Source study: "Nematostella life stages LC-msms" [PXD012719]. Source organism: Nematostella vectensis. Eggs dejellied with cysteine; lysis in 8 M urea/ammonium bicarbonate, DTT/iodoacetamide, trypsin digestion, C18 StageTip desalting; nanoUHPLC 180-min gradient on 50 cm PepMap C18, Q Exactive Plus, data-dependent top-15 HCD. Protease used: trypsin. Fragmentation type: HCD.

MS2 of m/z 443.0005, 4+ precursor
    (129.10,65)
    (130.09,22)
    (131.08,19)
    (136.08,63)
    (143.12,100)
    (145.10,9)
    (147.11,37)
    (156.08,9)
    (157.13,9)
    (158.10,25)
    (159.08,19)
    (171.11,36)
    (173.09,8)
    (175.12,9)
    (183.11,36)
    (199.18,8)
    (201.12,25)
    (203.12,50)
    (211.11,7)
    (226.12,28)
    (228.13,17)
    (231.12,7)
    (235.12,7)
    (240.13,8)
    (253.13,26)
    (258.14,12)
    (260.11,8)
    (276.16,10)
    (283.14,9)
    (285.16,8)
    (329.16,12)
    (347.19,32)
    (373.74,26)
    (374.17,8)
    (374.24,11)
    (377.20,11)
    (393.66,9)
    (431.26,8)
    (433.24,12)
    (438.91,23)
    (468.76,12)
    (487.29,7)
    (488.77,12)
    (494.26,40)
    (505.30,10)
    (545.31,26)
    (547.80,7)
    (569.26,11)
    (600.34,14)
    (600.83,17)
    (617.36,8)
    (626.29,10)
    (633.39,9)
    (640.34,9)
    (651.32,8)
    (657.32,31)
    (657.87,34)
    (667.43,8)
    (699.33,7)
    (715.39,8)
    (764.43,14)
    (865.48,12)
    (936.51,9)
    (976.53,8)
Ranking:
* AVGLNPQIDDIKKTEK	almost certain, 99%
PTMs: none
Chemical formula: C77H133N21O26
Theoretical neutral mass: 1767.9731 Da
Mass error: -0.1 ppm
Explained intensity: 44%
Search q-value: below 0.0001
Organism: Nematostella vectensis
Precursor neutral mass: 1767.973 Da
Residues whose order the peaks leave open: A1-V2, L4-N5, P6-Q7
Ion assignments: y(1) (147.11); y(2) (276.16); y(3) (377.20); y(4) (505.30); y(5) (633.39); y(6)^2 (373.74); y(7)^2 (431.26); y(8) (976.53); y(8)^2 (488.77); y(9)^2 (545.31); y(11)^2 (657.87); y(11)^3 (438.91); b(2) (171.11); b(3) (228.13); y(1)-H2O (129.10); y(1)-NH3 (130.09); y(2)-H2O (258.14); y(4)-H2O (487.29); y(10)-H2O^2 (600.34); y(10)-NH3^2 (600.83); a(2) (143.12); int(GLN) (285.16); int(PQIDD) (569.26)
Looks chimeric with: MVSAATFQDVKK [z=3] - b(2) (231.12); y(5) (617.36); y(6) (764.43); y(7) (865.48); y(8) (936.51)